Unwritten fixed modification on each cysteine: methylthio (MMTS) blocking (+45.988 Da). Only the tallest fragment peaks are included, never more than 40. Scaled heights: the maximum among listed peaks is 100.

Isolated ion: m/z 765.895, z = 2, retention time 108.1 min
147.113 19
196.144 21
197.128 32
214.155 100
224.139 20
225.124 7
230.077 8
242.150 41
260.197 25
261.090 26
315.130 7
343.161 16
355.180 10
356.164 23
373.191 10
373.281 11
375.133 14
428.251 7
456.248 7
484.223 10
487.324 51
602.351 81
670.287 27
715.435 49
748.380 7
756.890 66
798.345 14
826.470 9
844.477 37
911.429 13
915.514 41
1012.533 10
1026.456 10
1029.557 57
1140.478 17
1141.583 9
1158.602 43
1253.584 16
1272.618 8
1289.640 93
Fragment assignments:
y1 +K 147.113
y2 +I 260.197
y3 +I 373.281
y4 +N 487.324
y5 +N[+0.9840] 602.351
y6 +I 715.435
y7 +E 844.477
y8 +A 915.514
y9 +N 1029.557
y10 +E 1158.602
y11 +M 1289.640
b2 +QI 242.150
b3 +M 373.191
y7-H2O 826.470
y9-NH3 1012.533
y10-NH3 1141.583
y11-NH3 1272.618
b2-H2O 224.139
b2-NH3 225.124
b3-H2O 355.180
b3-NH3 356.164
b4-H2O 484.223
b6-NH3 670.287
b7-H2O 798.345
b8-H2O 911.429
b9-H2O 1026.456
b11-H2O 1253.584
a2 214.155
p-H2O^2 756.890
internal N[+0.9840]N 230.077
internal ME 261.090
internal ENA 315.130
internal IN[+0.9840]N 343.161
internal MEN 375.133
internal IN[+0.9840]NI 456.248
Best hit: QIMENAEIN[+0.9840]NIIK (confidence 0.95)
Calculated monoisotopic mass: 1529.7759 Da
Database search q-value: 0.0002
Neutral mass: 1529.775 Da
Residues whose order the peaks leave open: Q1-I2

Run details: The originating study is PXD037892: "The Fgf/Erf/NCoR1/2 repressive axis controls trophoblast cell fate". The sample originates from Mus musculus. Experimental condition: strain: TSGFP trophoblast stem cell line; material: trophoblast stem cells; genotype: Tbl1x-3xFlag overexpression; treatment: PD0325901; dose: 3 µM; extract: anti-FLAG co-immunoprecipitation of nuclear extract, on-bead digest; method: Orbitrap Fusion Lumos. Proteolysis: trypsin. Fragmentation method: HCD.